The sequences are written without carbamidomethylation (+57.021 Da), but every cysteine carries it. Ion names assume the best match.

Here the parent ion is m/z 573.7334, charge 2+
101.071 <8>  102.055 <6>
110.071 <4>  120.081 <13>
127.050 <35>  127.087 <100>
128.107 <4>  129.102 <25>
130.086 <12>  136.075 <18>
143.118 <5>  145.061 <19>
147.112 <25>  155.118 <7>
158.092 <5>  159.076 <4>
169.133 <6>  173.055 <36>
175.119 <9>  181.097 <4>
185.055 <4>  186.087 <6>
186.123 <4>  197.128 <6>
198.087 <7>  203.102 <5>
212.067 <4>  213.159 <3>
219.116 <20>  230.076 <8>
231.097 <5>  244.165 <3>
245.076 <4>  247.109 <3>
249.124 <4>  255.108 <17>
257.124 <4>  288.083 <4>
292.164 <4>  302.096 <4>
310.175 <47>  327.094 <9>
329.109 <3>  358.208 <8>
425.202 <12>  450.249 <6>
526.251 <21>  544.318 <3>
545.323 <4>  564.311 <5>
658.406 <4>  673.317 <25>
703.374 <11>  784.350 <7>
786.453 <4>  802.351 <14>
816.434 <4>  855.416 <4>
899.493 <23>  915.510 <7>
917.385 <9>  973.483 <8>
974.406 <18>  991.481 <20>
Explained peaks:
y2 310.175
b2 173.055
y1-18 129.102
y5 673.317
y1 147.112
y4 526.251
a2 145.061
y8 974.406
imm Y 136.075
imm F 120.081
y3 425.202
y1-17 130.086
b4-18 327.094
y7 917.385
b3 230.076
y6-18 784.350
imm E 102.055
y2-18 292.164
b3-18 212.067
int(DE) 245.076
int(N[+0.9840]GD) 288.083
int(FT) 249.124
int(GDE) 302.096
First choice: GN[+0.9840]GDEFTDYK
Est. probability: 98%
Modifications: deamidation on N2; Chemical formula: C49H67N11O21; Error: +0.8 ppm

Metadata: Organisms in this study: Dictyostelium discoideum and Salmonella enterica subsp. enterica serovar Typhimurium str. 14028S. Recorded for this sample: fraction: gel slice 4. Protease for the digest: trypsin. Spectra were acquired by HCD fragmentation; the instrument was Q Exactive.